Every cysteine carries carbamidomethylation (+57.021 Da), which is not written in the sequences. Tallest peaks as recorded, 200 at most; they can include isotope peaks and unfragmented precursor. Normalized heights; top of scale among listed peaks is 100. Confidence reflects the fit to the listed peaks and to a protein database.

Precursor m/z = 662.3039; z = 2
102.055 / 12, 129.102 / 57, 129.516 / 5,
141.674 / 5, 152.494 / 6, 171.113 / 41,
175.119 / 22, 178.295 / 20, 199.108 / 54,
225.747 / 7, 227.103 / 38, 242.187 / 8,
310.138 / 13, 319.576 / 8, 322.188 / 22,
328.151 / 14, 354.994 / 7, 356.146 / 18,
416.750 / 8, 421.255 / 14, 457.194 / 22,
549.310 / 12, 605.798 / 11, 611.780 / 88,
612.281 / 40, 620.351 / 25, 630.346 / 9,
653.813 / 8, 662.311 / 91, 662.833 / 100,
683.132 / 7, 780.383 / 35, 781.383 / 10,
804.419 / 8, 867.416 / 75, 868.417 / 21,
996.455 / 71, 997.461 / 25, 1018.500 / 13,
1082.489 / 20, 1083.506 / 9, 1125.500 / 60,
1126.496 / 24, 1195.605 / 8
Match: TPEESCAQVFR [firm, 99%]
Modified residues: only the fixed ones; Elemental formula: C55H86N16O20S; Mass error: +0.6 ppm; Explained intensity: 65%
Ions assigned:
102.055 → imm E
171.113 → a2
175.119 → y1
199.108 → b2
227.103 → int PE
310.138 → b3-H2O
322.188 → y2
328.151 → b3
356.146 → int PEE
421.255 → y3
457.194 → b4
549.310 → y4
611.780 → y10^2
612.281 → y10^2 13C
620.351 → y5
780.383 → y6
781.383 → y6 13C
867.416 → y7
868.417 → y7 13C
996.455 → y8
997.461 → y8 13C
1125.500 → y9
1126.496 → y9 13C

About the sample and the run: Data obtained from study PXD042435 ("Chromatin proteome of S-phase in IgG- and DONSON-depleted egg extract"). Species sampled: Xenopus laevis. The sample: material: egg extract replicating chromatin; fraction: band 04. Cleaved with trypsin. The mass spectrometer used for acquisition was Orbitrap Fusion Lumos.